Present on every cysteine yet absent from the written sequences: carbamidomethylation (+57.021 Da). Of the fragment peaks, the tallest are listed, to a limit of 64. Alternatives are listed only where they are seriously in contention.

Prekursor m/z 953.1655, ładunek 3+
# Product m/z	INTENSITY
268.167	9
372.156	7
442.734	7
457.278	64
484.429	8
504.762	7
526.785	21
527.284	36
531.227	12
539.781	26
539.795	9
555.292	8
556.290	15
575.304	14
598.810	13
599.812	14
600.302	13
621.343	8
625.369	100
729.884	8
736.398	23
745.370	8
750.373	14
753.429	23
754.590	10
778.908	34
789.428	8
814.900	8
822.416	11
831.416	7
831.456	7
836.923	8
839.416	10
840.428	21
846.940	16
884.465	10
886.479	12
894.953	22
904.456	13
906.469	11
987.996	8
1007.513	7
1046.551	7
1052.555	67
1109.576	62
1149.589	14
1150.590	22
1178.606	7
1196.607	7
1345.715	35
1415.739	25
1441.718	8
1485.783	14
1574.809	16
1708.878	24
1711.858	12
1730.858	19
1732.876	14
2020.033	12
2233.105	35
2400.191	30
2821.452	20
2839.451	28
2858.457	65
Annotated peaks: y(5) at 457.278; y(7) at 625.369; y(8) at 753.429; y(9) at 884.465; y(9)++ at 442.734; y(11) at 1052.555; y(11)++ at 526.785; y(12) at 1109.576; y(12)++ at 555.292; y(13) at 1196.607; y(13)++ at 598.810; y(16) at 1441.718; y(19) at 1708.878; y(28) at 2400.191; b(9) at 839.416; b(11) at 1007.513; b(12)++ at 539.781; b(13) at 1149.589; b(13)++ at 575.304; b(15) at 1345.715; b(18) at 1574.809; b(19)++ at 831.416; b(25) at 2233.105; y(8)-NH3 at 736.398; y(13)-H2O at 1178.606; b(8)-H2O at 750.373; b(17)-H2O at 1485.783; b(18)-H2O++ at 778.908; b(19)-H2O++ at 822.416; b(20)-H2O at 1730.858; b(21)-NH3++ at 894.953; internal APV at 268.167
Call: EEAKPAAAAPAAAPVASASSGPAMQPAPAAAK [0.90]
Theoretical neutral mass: 2856.4440 Da; Mass error: +10.7 ppm; Bond coverage: 15 of 31; Protein: Dihydrolipoyllysine-residue succinyltransferase component of 2-oxoglutarate dehydrogenase complex (sucB, Q57AX6); Location: 92-123; Order not fixed by the main ion series: E1-K4, P5-A9, P10-A11, P14-V15, S17-A18, P22-A23, P26-A27, P28-K32

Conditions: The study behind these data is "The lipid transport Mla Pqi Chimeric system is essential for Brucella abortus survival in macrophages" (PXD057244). Sample from Brucella abortus. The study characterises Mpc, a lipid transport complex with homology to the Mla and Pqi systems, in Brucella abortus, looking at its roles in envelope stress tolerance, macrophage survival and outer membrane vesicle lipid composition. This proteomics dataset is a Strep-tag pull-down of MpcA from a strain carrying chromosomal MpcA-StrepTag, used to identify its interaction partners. Recorded for this sample: material: cell lysate; extract: Strep-tag affinity pull-down of MpcA (MagStrep XT beads). Protein digestion was performed with trypsin. Mass spectrometer: timsTOF Pro.